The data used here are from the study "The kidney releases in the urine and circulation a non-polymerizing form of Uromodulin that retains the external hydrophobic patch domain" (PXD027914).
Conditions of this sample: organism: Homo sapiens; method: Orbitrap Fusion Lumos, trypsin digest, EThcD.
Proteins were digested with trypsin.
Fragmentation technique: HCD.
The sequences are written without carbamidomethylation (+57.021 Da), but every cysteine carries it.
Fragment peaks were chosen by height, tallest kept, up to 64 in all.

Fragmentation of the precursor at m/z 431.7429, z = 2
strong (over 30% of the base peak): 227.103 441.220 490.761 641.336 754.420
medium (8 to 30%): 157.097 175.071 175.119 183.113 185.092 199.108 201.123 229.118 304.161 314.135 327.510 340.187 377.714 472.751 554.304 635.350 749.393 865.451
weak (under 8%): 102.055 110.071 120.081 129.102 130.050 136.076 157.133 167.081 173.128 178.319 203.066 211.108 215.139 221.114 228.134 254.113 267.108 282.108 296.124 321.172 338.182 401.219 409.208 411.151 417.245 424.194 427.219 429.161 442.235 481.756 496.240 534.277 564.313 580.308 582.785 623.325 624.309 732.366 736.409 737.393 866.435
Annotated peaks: {"175.119": "y1", "304.161": "y2", "417.245": "y3", "564.313": "y4", "635.350": "y5", "749.393": "y6", "228.134": "b2", "732.366": "y6-17", "211.108": "b2-17", "102.055": "immonium E", "120.081": "immonium F"}
Putative IDs:
- LNAFLER (good, 90%)
Formula: C39H63N11O11; Mass error: +0.5 ppm; Explained intensity: 12%; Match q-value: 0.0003; Measured neutral mass: 861.471 Da; Stretches of unproven order: none
Probably mixed in: LDSPELSLHER, charge 3, m/z 432.56; its peaks: b2 229.118, y3 441.220, y4 554.304, y5 641.336, y6 754.420